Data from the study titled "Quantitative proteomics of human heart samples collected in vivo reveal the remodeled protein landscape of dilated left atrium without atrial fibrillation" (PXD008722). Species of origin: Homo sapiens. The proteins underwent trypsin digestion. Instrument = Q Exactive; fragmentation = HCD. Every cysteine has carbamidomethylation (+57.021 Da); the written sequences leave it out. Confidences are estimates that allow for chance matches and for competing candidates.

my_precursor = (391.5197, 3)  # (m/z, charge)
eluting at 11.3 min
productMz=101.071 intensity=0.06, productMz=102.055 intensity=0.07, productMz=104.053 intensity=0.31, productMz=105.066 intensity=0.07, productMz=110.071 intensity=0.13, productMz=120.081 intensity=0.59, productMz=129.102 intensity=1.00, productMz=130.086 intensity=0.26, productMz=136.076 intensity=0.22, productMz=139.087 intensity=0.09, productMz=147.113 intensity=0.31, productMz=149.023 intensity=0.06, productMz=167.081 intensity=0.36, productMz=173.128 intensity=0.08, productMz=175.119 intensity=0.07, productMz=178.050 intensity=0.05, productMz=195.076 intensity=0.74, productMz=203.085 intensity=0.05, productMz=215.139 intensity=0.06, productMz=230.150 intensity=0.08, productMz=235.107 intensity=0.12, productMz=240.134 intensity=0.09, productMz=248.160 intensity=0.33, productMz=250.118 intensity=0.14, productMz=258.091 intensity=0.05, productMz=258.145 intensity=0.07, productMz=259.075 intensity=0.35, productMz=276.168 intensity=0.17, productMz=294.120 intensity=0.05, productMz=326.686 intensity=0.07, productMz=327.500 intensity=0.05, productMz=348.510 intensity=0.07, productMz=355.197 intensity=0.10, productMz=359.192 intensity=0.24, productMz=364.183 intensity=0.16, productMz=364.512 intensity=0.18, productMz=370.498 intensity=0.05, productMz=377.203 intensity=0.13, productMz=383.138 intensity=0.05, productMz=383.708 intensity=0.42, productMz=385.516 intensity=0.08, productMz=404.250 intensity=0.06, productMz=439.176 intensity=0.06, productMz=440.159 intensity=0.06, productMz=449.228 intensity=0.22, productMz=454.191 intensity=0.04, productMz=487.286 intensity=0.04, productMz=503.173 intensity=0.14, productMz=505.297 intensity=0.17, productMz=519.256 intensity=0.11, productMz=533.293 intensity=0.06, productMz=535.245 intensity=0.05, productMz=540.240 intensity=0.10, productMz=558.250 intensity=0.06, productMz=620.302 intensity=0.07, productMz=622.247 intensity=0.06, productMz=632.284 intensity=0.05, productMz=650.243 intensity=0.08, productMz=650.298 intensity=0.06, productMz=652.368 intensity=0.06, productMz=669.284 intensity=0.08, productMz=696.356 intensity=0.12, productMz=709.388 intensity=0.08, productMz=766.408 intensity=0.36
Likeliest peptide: QM(ox)MGGFKETK
Match confidence: confident, 99%
Chemical formula: C49H81N13O16S2; Theoretical neutral mass: 1171.5366 Da; Intensity explained: 61%; Bond coverage: 8 of 9; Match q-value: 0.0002; Source protein: Protein kinase C and casein kinase substrate in neurons protein 2 (PACSIN2, Q9UNF0); Position in protein: 123-132; Organism: Homo sapiens; Stretches of unproven order: Q1-M2
Annotation:
mz,ion
147.113,y_1
248.160,y_2
377.203,y_3
505.297,y_4
652.368,y_5
326.686,y_5^2
709.388,y_6
355.197,y_6^2
766.408,y_7
383.708,y_7^2
449.228,y_8^2
129.102,y_1-18
130.086,y_1-17
230.150,y_2-18
359.192,y_3-18
487.286,y_4-18
258.091,b_2-18
259.075,b_2-17
503.173,b_5-18
650.243,b_6-18
454.191,b_8-18^2
101.071,a_1
385.516,precursor-18^3
240.134,int(KE-18)
258.145,int(KE)
276.168,int(FK)
102.055,immonium E
104.053,immonium M
120.081,immonium F